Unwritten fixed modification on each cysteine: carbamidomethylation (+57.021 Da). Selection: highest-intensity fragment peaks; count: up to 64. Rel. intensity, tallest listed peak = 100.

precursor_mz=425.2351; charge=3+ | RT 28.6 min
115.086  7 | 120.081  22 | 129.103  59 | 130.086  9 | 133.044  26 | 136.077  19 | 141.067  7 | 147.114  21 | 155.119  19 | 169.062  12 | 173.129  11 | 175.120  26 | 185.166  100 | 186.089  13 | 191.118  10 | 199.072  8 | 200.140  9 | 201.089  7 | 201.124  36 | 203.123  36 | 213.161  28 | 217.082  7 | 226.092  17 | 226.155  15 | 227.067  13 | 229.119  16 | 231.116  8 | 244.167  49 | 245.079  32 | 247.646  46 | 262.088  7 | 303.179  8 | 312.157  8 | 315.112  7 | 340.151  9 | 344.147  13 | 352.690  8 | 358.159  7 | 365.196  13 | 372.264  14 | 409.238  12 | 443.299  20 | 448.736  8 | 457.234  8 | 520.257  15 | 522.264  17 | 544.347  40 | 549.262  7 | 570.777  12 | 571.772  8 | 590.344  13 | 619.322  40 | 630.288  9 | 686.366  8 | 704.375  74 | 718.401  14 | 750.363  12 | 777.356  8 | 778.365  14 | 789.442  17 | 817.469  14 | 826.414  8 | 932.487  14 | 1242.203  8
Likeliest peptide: LVEDICTAKPK
Match probability: 99%
Modified residues: only the fixed ones | Molecular formula: C55H96N14O18S | Precursor error: +6.8 ppm | Share of listed intensity explained: 46% | Backbone bonds with an ion: 9 of 10 | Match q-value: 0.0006 | Source protein: Antithrombin-III (SERPINC1, A0A6J0U0K6) | Measured neutral mass: 1272.683 Da
Identified fragments:
115.086  7 <unassigned> | 120.081  22 <unassigned> | 129.103  59 <y(1)-18> | 130.086  9 <y(1)-17> | 133.044  26 <Imm-C(cam)> | 136.077  19 <unassigned> | 141.067  7 <unassigned> | 147.114  21 <y(1)> | 155.119  19 <unassigned> | 169.062  12 <unassigned> | 173.129  11 <unassigned> | 175.120  26 <unassigned> | 185.166  100 <a(2)> | 186.089  13 <unassigned> | 191.118  10 <unassigned> | 199.072  8 <unassigned> | 200.140  9 <unassigned> | 201.089  7 <unassigned> | 201.124  36 <unassigned> | 203.123  36 <unassigned> | 213.161  28 <b(2)> | 217.082  7 <unassigned> | 226.092  17 <unassigned> | 226.155  15 <y(2)-18> | 227.067  13 <unassigned> | 229.119  16 <unassigned> | 231.116  8 <unassigned> | 244.167  49 <y(2)> | 245.079  32 <unassigned> | 247.646  46 <unassigned> | 262.088  7 <unassigned> | 303.179  8 <unassigned> | 312.157  8 <unassigned> | 315.112  7 <unassigned> | 340.151  9 <unassigned> | 344.147  13 <internal VED> | 352.690  8 <y(6)^2+> | 358.159  7 <unassigned> | 365.196  13 <unassigned> | 372.264  14 <y(3)> | 409.238  12 <y(7)^2+> | 443.299  20 <y(4)> | 448.736  8 <unassigned> | 457.234  8 <b(4)> | 520.257  15 <unassigned> | 522.264  17 <y(9)-18^2+> | 544.347  40 <y(5)> | 549.262  7 <unassigned> | 570.777  12 <unassigned> | 571.772  8 <unassigned> | 590.344  13 <unassigned> | 619.322  40 <unassigned> | 630.288  9 <unassigned> | 686.366  8 <y(6)-18> | 704.375  74 <y(6)> | 718.401  14 <unassigned> | 750.363  12 <unassigned> | 777.356  8 <unassigned> | 778.365  14 <unassigned> | 789.442  17 <unassigned> | 817.469  14 <y(7)> | 826.414  8 <unassigned> | 932.487  14 <y(8)> | 1242.203  8 <unassigned>

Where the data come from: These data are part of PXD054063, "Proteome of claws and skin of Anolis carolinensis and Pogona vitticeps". Species listed for the study: Anolis carolinensis and Pogona vitticeps. The sample: material: back skin. Proteins were proteolysed with trypsin. Data were collected with HCD fragmentation on Orbitrap Exploris 480.